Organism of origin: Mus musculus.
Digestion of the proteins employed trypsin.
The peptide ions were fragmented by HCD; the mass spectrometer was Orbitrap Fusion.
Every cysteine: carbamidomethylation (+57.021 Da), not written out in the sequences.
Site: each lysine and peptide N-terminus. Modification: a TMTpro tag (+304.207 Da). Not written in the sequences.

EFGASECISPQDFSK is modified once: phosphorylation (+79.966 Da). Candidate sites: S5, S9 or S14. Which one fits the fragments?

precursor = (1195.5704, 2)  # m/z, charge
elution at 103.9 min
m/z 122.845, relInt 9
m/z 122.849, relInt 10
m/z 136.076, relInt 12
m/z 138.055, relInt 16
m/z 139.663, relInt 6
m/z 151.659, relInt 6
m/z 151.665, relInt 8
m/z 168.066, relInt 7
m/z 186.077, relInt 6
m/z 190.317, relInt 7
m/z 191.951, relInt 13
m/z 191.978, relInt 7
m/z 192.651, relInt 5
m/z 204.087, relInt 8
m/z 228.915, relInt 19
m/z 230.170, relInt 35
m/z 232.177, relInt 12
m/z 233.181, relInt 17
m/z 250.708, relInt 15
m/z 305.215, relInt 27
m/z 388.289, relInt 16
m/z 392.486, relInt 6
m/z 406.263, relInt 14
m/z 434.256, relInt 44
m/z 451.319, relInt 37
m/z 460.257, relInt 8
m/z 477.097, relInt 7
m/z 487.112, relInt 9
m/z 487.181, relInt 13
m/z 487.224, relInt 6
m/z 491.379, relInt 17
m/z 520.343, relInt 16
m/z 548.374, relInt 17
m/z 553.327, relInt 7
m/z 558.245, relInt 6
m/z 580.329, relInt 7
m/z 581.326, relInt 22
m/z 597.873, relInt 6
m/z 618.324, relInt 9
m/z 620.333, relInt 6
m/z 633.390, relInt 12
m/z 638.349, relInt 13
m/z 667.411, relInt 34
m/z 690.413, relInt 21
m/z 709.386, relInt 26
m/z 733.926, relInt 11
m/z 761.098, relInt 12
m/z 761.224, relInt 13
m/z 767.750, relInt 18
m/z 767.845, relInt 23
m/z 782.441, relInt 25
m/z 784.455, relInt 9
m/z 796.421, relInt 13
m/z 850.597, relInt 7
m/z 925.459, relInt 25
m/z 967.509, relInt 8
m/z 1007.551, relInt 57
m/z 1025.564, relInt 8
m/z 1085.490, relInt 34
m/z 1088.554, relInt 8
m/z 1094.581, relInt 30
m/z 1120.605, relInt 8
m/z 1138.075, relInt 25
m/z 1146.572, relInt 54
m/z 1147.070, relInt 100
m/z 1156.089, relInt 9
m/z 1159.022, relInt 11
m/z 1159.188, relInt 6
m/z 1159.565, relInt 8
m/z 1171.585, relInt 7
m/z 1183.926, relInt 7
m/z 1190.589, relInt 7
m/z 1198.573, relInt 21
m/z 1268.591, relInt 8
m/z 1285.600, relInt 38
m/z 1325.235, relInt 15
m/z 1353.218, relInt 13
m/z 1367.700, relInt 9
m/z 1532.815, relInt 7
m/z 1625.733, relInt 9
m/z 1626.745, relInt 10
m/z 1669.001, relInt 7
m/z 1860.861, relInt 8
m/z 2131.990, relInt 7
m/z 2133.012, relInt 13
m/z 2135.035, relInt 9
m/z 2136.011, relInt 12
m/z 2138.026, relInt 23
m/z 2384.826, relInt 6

The signal assigned to y2 at 618.324, b9 at 1285.600 and b12 at 1625.733 is compatible with S14 and not with S9. Compatible with b6 at 925.459, b7 at 1085.490 and b9 at 1285.600: S14. Not compatible: S5. Assigned site S14: EFGASECISPQDFS(ph)K.

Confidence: 99%
Labelled peaks: cleaved tag = 305.215, a1 = 406.263, b1 = 434.256, y1 = 451.319, y2-H3PO4 = 520.343, a2 = 553.327, b2 = 581.326, y2 = 618.324, b3-H2O = 620.333, b3 = 638.349, y3-H3PO4 = 667.411, b4 = 709.386, y4-H3PO4 = 782.441, b5 = 796.421, b6 = 925.459, y6-H3PO4 = 1007.551, b7 = 1085.490, y7-H3PO4 = 1094.581, prec-H3PO4++ = 1146.572, prec-H3PO4++ isotope = 1147.070, b8 = 1198.573, b9 = 1285.600, y9-H3PO4 = 1367.700, b12 = 1625.733, b12 isotope = 1626.745